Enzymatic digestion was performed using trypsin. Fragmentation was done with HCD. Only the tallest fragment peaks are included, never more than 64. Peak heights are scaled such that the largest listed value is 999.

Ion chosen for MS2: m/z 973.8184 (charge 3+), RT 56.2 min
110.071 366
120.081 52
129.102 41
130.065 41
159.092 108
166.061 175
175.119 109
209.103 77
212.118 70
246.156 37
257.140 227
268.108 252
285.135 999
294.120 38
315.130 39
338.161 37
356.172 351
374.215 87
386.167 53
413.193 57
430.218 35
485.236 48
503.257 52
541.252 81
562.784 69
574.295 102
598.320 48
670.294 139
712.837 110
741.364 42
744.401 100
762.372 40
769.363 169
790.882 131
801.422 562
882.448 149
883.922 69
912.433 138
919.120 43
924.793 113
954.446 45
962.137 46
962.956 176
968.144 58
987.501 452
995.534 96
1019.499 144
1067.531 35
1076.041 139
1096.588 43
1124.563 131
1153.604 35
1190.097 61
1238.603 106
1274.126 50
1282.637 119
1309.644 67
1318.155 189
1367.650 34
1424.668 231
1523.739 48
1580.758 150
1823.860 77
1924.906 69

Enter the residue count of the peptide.
The peptide is 27 residues long.

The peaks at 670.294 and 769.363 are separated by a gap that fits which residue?
Spacing 99.069 -> valine (V), residue mass 99.068.

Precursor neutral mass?
The expression (m/z − 1.00728) × 3 evaluates to 2918.433 Da.

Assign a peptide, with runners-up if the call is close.
FHAGQEVLLTGWGVGENHWGGLAEQAR
Certainty: confident, 99%

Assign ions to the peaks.
285.135 [b2] | 801.422 [y8] | 987.501 [y9] | 110.071 [imm(H)] | 356.172 [b3] | 1424.668 [y13] | 257.140 [a2] | 1318.155 [y25++] | 962.956 [y18++] | 769.363 [b7] | 1580.758 [y15] | 882.448 [b8] | 1019.499 [y19++] | 670.294 [b6] | 1076.041 [y20++] | 912.433 [y17++] | 790.882 [y15++] | 1124.563 [y10] | 1282.637 [y24++] | 924.793 [y26+++] | 712.837 [y13++] | 175.119 [y1] | 159.092 [imm(W)] | 1238.603 [y11] | 574.295 [y5] | 744.401 [y7] | 995.534 [b9] | 374.215 [y3] | 541.252 [b5] | 209.103 [int(HA)] | 1823.860 [y17] | 1924.906 [y18] | 562.784 [y10++] | 883.922 [y16++] | 1309.644 [y25-NH3++] | 1190.097 [y22++] | 968.144 [precursor-NH3+++] | 413.193 [b4] | 386.167 [int(AGQE)] | 503.257 [y4] | 120.081 [imm(F)] | 1274.126 [y24-NH3++] | 1523.739 [y14] | 954.446 [y18-NH3++] | 1096.588 [b10] | 741.364 [a7] | 762.372 [y14++] | 315.130 [int(GQE)] | 246.156 [y2] | 338.161 [b3-H2O] | 1067.531 [y20-NH3++] | 1153.604 [b11] | 1367.650 [y12]